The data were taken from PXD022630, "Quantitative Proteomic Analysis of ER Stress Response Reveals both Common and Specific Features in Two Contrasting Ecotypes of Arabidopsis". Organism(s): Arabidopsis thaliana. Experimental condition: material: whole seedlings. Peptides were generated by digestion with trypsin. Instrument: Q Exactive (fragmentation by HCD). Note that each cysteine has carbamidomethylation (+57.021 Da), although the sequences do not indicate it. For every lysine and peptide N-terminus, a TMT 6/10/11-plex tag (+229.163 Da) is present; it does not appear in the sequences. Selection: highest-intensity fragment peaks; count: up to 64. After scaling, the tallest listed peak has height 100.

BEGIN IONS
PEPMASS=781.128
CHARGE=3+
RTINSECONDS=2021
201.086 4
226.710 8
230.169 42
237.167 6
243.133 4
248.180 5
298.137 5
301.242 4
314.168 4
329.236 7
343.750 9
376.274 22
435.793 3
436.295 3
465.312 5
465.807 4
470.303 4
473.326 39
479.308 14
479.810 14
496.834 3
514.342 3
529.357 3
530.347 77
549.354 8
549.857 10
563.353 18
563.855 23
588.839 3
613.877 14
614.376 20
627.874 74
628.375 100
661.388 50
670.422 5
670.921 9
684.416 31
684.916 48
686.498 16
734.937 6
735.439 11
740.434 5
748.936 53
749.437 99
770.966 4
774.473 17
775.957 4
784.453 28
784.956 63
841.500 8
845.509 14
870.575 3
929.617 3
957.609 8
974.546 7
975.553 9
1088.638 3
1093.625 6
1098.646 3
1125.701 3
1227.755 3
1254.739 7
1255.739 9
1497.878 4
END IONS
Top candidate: VKPSSPAELEALMGPK
Match confidence: 0.99
Molecular formula: C97[13C]12H184N21[15N]3O29S
Share of listed intensity explained: 71%
Bond coverage: 13 of 15
Measured neutral mass: 2340.362 Da
Residues the ladder does not order: P3-S4, P6-A7
Assignments: 201.09 -> internal AE | 230.17 -> intact tag | 237.17 -> y2++ | 243.13 -> internal EL | 298.14 -> internal PAE | 301.24 -> a1 | 314.17 -> internal AEL | 329.24 -> b1 | 343.75 -> b2++ | 376.27 -> y1 | 435.79 -> b4++ | 436.30 -> b4++ iso1 | 470.30 -> b5-H2O++ | 473.33 -> y2 | 479.31 -> b5++ | 479.81 -> b5++ iso1 | 530.35 -> y3 | 563.35 -> b7++ | 563.86 -> b7++ iso1 | 627.87 -> b8++ | 628.38 -> b8++ iso1 | 661.39 -> y4 | 684.42 -> b9++ | 684.92 -> b9++ iso1 | 686.50 -> b2 | 748.94 -> b10++ | 774.47 -> y5 | 784.45 -> b11++ | 845.51 -> y6 | 870.58 -> b4 | 929.62 -> a5 | 957.61 -> b5 | 974.55 -> y7 | 975.55 -> y7 iso1 | 1125.70 -> b7 | 1254.74 -> b8 | 1255.74 -> b8 iso1